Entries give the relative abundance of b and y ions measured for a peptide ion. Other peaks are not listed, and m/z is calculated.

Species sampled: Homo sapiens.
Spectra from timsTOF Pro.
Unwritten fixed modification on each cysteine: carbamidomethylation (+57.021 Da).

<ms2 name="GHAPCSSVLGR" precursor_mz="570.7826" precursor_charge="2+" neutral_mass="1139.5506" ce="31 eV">
<mz>195.0876 266.1248 531.3250 618.3569 778.3876 796.3406 875.4404 946.4775</mz>
<ab>522 755 555 710 300 389 999 621</ab>
<label>"b2" "b3" "y5" "y6" "y7" "b8" "y8" "y9"</label>
</ms2>

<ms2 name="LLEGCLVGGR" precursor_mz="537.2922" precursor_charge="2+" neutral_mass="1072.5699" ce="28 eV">
<mz>289.1619 356.2180 388.2303 413.2395 501.3144 573.2701 661.3450 686.3542 718.3665 785.4226 847.4091 960.4931</mz>
<ab>863 417 495 582 475 407 679 446 737 679 999 650</ab>
<label>"y3" "b3" "y4" "b4" "y5" "b5" "y6" "b6" "y7" "b7" "y8" "y9"</label>
</ms2>

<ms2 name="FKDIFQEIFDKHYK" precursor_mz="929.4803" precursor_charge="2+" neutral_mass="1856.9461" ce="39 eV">
<mz>310.1761 391.1976 447.2350 504.2816 575.3300 651.3501 690.3569 779.4086 950.5094 1021.5353 1079.5520 1168.6038 1207.6106 1283.6306 1354.6790 1411.7256 1467.7631 1582.7900</mz>
<ab>999 609 843 609 952 484 656 359 671 140 578 484 281 140 578 312 234 140</ab>
<label>"y2" "b3" "y3" "b4" "y4" "b5" "y5" "b6" "y7" "b8" "y8" "b9" "y9" "b10" "y10" "b11" "y11" "y12"</label>
</ms2>

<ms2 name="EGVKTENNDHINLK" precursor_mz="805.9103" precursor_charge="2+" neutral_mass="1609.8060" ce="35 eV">
<mz>374.2398 487.3239 515.2824 624.3828 644.3250 853.4526 1124.4967 1197.5858 1325.6808 1351.6237 1464.7078</mz>
<ab>732 346 999 415 366 178 257 208 346 435 336</ab>
<label>"y3" "y4" "b5" "y5" "b6" "y7" "b10" "y10" "y11" "b12" "b13"</label>
</ms2>

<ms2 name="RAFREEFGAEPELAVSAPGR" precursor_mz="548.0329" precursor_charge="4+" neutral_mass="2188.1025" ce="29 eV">
<mz>487.2623 586.3307 597.2885 710.3362 766.8782</mz>
<ab>434 886 999 396 679</ab>
<label>"y5" "y6" "b10^2" "b12^2" "b13^2"</label>
</ms2>

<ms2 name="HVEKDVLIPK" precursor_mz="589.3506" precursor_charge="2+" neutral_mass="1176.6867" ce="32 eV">
<mz>237.1346 244.1656 357.2496 366.1772 494.2722 569.4021 609.2991 684.4291 708.3675 812.5240 821.4516 934.5356 941.5666 1040.6350</mz>
<ab>495 999 407 456 184 87 582 281 475 97 747 611 659 107</ab>
<label>"b2" "y2" "y3" "b3" "b4" "y5" "b5" "y6" "b6" "y7" "b7" "b8" "y8" "y9"</label>
</ms2>

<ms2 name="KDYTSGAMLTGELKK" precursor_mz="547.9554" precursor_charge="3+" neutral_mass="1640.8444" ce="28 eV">
<mz>275.2078 338.2054 362.1690 388.2918 394.7475 407.1925 460.2677 517.3344 524.2970 574.3559 652.2937 675.4036 699.8685 723.3308 788.4876 854.3713 919.5281 967.4553 1047.5867</mz>
<ab>227 268 824 391 247 350 443 185 577 783 577 999 402 463 834 350 587 103 330</ab>
<label>"y2" "y6^2" "b7^2" "y3" "y7^2" "b3" "y8^2" "y4" "y10^2" "y5" "b6" "y6" "y13^2" "b7" "y7" "b8" "y8" "b9" "y10"</label>
</ms2>

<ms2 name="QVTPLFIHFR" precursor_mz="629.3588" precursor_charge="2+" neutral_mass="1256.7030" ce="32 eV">
<mz>322.1874 329.1819 459.2463 572.3303 719.3987 832.4828 929.5356 1030.5833</mz>
<ab>465 511 755 397 397 206 572 999</ab>
<label>"y2" "b3" "y3" "y4" "y5" "y6" "y7" "y8"</label>
</ms2>

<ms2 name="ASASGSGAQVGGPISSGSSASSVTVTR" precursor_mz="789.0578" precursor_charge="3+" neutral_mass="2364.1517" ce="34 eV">
<mz>230.1135 375.2350 461.1991 476.2827 526.2725 569.7886 575.3511 589.2576 613.3046 662.3832 717.3162 718.3730 746.8837 749.4152 775.3945 816.3846 820.4523 873.4061 888.9579 907.4843 930.4276 994.5164 1025.0140 1051.5378 1068.5300 1138.5698 1140.5643 1225.6019 1227.5964 1435.7388</mz>
<ab>115 858 256 564 115 269 320 333 576 999 974 679 461 871 256 551 564 845 256 679 397 692 384 653 256 282 128 282 269 282</ab>
<label>"b3" "y3" "b6" "y4" "y11^2" "y12^2" "y5" "b8" "y13^2" "y6" "b9" "y15^2" "y16^2" "y7" "y17^2" "b10" "y8" "b11" "y19^2" "y9" "b12" "y10" "y23^2" "y11" "y24^2" "y12" "b14" "y13" "b15" "y15"</label>
</ms2>